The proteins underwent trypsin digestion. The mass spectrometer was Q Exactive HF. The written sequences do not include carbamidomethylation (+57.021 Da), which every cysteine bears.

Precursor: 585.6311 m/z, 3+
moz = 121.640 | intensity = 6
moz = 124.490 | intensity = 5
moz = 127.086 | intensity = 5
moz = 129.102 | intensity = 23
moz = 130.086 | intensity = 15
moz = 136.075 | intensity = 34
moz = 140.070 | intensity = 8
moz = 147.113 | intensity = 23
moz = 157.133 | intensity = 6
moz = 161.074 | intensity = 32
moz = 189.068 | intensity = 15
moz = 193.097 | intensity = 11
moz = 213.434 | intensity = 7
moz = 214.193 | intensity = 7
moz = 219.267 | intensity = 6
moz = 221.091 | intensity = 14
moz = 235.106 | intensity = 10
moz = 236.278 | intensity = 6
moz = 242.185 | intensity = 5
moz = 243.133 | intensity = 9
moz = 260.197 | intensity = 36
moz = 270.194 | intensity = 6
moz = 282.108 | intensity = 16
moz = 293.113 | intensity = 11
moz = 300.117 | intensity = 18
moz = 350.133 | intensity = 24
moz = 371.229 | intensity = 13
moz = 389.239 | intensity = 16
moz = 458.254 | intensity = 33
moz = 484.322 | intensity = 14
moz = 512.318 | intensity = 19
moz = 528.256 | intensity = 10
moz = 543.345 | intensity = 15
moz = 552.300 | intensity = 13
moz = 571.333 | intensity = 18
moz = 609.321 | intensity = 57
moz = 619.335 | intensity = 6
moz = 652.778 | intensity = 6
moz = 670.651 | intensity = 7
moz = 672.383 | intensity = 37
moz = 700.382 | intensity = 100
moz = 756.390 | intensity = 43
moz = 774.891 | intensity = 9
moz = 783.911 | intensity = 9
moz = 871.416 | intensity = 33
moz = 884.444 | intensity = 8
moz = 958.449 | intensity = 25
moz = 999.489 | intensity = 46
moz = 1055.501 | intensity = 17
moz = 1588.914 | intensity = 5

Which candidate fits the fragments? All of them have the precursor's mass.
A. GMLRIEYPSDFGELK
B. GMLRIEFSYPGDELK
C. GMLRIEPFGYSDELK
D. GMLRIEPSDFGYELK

Candidate D: GMLRIEPSDFGYELK. Matches (b and y ions) = 10 for A, 10 for B, 11 for C and 16 for D.

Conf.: 0.99
Fragment ions:
129.102: y1-H2O
130.086: y1-NH3
136.075: immonium Y
147.113: y1
161.074: a2
189.068: b2
193.097: int(GY-CO)
221.091: int(GY)
242.185: y2-H2O
243.133: int(IE)
260.197: y2
270.194: int(LR)
282.108: int(PSD-H2O)
293.113: int(YE)
300.117: int(PSD)
350.133: int(SDF)
371.229: y3-H2O
389.239: y3
458.254: b4
512.318: int(LRIE)
528.256: y9++
543.345: a5
552.300: y4
571.333: b5
609.321: y5
672.383: a6
700.382: b6
756.390: y6
783.911: y13++
871.416: y7
958.449: y8
999.489: b9
1055.501: y9